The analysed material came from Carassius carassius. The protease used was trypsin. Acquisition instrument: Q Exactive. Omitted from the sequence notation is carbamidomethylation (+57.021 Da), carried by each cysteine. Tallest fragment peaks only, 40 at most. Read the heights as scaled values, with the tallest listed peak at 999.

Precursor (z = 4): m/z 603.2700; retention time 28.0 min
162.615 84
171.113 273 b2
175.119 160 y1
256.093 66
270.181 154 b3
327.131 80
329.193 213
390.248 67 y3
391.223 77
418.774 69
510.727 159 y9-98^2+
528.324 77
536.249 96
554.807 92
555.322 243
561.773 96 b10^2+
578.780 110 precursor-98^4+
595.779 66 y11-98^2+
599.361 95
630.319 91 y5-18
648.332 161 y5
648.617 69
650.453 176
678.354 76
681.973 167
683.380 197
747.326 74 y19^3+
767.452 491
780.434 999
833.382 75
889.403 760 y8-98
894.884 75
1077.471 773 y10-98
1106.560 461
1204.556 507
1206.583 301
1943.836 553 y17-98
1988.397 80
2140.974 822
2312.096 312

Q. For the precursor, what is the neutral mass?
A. Result 2409.051 Da; calc: (m/z − 1.00728) × 4.

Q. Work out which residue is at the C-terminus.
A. It is arginine (R).

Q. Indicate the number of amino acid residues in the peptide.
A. Its length is 21 residues.

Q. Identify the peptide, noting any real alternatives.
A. AVVVHEKEDDLGMGS[Phospho]DEESKR (confidence 98%)

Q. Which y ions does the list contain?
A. y1, y3, y5 and y19.